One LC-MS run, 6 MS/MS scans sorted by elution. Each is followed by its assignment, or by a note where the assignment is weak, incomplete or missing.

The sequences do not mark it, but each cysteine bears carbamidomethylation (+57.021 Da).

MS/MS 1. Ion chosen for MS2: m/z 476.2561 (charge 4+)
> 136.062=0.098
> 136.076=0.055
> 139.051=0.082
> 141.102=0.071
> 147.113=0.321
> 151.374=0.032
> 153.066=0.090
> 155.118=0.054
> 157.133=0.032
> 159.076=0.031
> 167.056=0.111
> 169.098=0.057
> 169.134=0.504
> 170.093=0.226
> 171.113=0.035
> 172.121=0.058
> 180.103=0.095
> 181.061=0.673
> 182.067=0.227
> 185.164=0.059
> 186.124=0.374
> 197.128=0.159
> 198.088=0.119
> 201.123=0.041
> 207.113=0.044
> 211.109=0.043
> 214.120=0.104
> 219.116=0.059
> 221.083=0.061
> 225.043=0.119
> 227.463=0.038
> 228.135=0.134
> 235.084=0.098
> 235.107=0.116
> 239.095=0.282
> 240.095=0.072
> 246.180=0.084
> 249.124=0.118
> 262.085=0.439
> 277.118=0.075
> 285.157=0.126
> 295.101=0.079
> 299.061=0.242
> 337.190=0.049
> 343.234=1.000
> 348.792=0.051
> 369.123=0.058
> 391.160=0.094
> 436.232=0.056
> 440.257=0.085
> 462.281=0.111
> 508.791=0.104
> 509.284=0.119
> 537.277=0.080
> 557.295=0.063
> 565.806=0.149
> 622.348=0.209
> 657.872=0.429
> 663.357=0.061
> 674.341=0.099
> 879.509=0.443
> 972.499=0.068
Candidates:
1. NM[+15.9949]INVALNHGTLQHPVK (99%)
Order not fixed by the main ion series: N1-M2, I3-V5, G10-H14
Fragment annotation: 147.113 is y1, 246.180 is y2, 343.234 is y3, 172.121 is y3 2+, 879.509 is y8, 440.257 is y8 2+, 508.791 is y9 2+, 565.806 is y10 2+, 622.348 is y11 2+, 657.872 is y12 2+, 262.085 is b2, 462.281 is y4-H2O, 557.295 is y10-NH3 2+, 198.088 is b2-CH4SO, 285.157 is int. NVA, 436.232 is int. ALNH

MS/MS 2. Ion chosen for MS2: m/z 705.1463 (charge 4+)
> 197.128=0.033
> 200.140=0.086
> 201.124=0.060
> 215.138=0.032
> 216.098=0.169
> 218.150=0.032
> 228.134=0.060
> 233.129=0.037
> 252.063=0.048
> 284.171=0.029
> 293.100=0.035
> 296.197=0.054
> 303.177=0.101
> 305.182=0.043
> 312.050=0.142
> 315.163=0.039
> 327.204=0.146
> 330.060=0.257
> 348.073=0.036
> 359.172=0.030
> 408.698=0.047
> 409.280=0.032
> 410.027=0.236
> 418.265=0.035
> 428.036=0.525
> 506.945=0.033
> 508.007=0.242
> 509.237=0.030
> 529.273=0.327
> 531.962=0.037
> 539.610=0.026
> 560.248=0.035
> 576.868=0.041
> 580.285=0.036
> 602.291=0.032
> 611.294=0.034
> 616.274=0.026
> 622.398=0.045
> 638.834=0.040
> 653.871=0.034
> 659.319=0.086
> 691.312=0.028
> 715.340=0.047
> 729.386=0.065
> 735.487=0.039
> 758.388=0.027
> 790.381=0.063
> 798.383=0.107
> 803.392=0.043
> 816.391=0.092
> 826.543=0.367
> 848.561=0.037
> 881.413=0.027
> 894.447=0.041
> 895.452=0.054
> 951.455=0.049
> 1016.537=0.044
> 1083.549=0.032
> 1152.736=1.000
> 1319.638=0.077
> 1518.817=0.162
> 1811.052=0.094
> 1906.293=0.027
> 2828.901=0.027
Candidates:
1. ISQVQTHNVGPYQNVPTKPVVILSAK (90%)
Order not fixed by the main ion series: I1-S2, Q3-V9, G10-V15, P16-K18, P19-I22, A25-K26
Fragment annotation: 218.150 is y2, 305.182 is y3, 418.265 is y4, 826.543 is y8, 1152.736 is y11, 576.868 is y11 2+, 1811.052 is y17, 201.124 is b2, 200.140 is y2-H2O, 296.197 is int. PVV, 327.204 is int. PTK, 409.280 is int. PVVI, 602.291 is int. PYQNV

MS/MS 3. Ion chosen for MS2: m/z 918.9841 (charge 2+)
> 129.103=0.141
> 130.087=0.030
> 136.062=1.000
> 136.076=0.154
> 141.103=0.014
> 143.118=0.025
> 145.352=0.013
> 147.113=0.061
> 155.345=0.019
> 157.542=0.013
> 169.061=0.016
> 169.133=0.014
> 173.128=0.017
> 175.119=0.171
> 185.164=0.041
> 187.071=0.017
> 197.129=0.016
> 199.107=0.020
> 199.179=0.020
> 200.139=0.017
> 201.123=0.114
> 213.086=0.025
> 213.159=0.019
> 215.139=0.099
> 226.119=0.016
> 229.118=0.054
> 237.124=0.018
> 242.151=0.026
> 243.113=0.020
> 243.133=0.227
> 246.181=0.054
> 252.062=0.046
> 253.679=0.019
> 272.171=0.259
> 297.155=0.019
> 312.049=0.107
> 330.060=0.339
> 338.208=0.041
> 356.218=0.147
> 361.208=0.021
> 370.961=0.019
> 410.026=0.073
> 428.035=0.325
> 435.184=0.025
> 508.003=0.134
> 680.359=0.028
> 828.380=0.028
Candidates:
1. EILVISQDTSAYGVDVK (45%)
2. ELLVISQDTSAYGVDVK (45%)
Leucine and isoleucine cannot be told apart here.
Fragment annotation (best match): 147.113 is y1, 246.181 is y2, 361.208 is y3, 680.359 is y6, 243.133 is b2, 356.218 is b3, 129.103 is y1-H2O, 130.087 is y1-NH3, 338.208 is b3-H2O, 215.139 is a2, 136.076 is imm(Y)

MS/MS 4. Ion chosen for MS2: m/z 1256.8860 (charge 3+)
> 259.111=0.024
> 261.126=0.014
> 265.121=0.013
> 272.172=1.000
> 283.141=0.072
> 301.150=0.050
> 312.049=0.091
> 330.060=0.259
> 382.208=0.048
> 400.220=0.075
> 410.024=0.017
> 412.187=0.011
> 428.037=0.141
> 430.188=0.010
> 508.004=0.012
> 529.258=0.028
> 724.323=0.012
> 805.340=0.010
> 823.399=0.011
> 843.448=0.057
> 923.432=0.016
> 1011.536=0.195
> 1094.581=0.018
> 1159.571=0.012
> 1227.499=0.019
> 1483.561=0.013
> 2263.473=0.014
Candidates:
1. DGKVETYFVALDETGHVMNSGYQTCAEYDTDPR (60%)
2. none of these (40%)
Fragment annotation: 272.172 is y2, 1227.499 is y10, 301.150 is b3, 400.220 is b4, 529.258 is b5, 283.141 is b3-H2O, 382.208 is b4-H2O, 923.432 is b8-NH3, 265.121 is int. TY, 412.187 is int. TYF

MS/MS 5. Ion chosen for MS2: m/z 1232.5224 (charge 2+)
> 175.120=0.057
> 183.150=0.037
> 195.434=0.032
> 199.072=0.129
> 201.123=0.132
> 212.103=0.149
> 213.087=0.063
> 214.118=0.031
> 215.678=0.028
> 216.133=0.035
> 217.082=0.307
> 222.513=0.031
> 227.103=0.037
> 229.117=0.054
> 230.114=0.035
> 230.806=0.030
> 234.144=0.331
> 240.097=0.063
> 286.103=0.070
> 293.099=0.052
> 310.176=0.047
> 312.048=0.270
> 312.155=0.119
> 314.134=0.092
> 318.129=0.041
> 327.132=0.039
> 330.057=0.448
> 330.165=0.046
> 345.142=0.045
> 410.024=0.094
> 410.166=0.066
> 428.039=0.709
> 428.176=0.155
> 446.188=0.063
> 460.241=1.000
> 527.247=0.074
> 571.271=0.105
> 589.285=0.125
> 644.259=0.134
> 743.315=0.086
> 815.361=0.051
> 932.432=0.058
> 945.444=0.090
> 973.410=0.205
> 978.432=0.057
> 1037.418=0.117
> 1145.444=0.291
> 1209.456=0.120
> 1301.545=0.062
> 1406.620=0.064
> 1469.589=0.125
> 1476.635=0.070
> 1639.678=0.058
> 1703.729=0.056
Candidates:
1. DTSEQTVYAFLGDGEM[+15.9949]DEPESK (90%)
Order not fixed by the main ion series: D1-T2, S3-V7, Y8-A9, F10-L11, G12-D13, G14-D17, P19-E20, S21-K22
Fragment annotation: 234.144 is y2, 460.241 is y4, 589.285 is y5, 1037.418 is y9, 1209.456 is y11, 1469.589 is y13, 1703.729 is y15, 217.082 is b2, 216.133 is y2-H2O, 571.271 is y5-H2O, 973.410 is y9-CH4SO, 199.072 is b2-H2O, 286.103 is b3-H2O, 644.259 is b6-H2O, 743.315 is b7-H2O, 314.134 is int. PES, 318.129 is int. TSE, 327.132 is int. SEQ-H2O, 345.142 is int. SEQ, 446.188 is int. TSEQ

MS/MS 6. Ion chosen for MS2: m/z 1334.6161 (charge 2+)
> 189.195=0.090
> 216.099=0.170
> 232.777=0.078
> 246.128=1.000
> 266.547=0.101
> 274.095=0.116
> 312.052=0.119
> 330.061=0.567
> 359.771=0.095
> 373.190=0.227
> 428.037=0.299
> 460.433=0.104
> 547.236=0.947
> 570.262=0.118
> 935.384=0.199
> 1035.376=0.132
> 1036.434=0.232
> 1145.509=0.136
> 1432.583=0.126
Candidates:
1. CIVSQLAFADGEEIVTGNMNNEEK (60%)
2. none of these (40%)
Fragment annotation: 935.384 is y8, 1036.434 is y9, 373.190 is b3, 570.262 is b5-H2O, 1145.509 is b11-NH3, 246.128 is a2

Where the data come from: Runs appear to be phosphoproteomic analyses (HAMMOC phosphopeptide enrichment) of Klebsiella pneumoniae and a magA-related sample. The digesting enzyme was trypsin.